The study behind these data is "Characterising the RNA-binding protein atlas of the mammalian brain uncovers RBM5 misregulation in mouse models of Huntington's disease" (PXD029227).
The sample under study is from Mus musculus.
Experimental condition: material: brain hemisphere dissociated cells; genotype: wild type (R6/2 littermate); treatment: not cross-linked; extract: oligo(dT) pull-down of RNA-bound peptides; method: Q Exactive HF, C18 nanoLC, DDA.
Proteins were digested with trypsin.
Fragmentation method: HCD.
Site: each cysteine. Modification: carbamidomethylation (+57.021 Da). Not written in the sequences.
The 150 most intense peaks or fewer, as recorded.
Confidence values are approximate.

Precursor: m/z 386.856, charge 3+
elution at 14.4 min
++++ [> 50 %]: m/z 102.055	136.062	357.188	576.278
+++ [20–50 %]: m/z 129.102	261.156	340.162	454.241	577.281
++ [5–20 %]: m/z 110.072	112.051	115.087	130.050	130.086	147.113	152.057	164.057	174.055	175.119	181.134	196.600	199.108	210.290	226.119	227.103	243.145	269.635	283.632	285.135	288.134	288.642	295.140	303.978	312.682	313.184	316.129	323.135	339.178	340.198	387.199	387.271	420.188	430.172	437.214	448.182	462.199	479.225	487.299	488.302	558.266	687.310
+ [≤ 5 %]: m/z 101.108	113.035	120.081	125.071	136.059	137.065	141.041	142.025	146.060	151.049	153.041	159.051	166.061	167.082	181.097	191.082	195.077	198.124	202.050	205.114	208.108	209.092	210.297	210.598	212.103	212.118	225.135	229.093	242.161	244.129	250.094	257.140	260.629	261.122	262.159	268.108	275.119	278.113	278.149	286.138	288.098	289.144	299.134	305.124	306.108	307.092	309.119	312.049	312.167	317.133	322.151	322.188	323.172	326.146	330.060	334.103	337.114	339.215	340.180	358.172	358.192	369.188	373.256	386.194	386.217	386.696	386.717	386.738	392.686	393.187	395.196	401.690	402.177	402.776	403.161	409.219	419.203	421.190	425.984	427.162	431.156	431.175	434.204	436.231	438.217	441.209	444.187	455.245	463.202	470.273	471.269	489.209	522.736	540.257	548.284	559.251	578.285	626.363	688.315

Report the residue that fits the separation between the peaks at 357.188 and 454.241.
The peaks are 97.053 apart, matching proline (P) with residue mass 97.053.

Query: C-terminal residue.
K, that is, lysine.

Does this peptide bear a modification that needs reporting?
Yes. Modification list: dioxidation on W7.

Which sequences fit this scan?
KNNPEPW[Dioxidation]NK
Probability correct: 0.90

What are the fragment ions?
a1 (101.11), immonium E (102.06), y1-H2O (129.10), y1-NH3 (130.09), y1 (147.11), b2-H2O (225.14), b2-NH3 (226.12), b2 (243.15), y2-NH3 (244.13), y2 (261.16), y2 isotope (262.16), b5-NH3²⁺ (283.63), y4²⁺ (288.64), y4²⁺ isotope (289.14), internal-NNP (326.15), b3-H2O (339.18), b3-NH3 (340.16), b3-H2O isotope (340.18), b3 (357.19), b3 isotope (358.19), y6-H2O²⁺ (392.69), y6-H2O²⁺ isotope (393.19), y6²⁺ (401.69), internal-PW[Dioxidation]N (430.17), internal-PW[Dioxidation]N isotope (431.18), b4-H2O (436.23), b4-NH3 (437.21), b4-NH3 isotope (438.22), b4 (454.24), b4 isotope (455.25), y3-NH3 (462.20), y3-NH3 isotope (463.20), y3 (479.23), y4-H2O (558.27), y4-NH3 (559.25), y4 (576.28), y4 isotope (577.28), y4 2nd isotope (578.29), y5-H2O (687.31), y5-H2O isotope (688.32)

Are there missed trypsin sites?
Missed after K1; count 1.

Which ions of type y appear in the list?
y1, y2, y3, y4 and y6.

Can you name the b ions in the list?
b2, b3 and b4.

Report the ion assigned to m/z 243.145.
Assignment for m/z 243.145: b2, i.e. the first 2 residues (KN), charge 1+.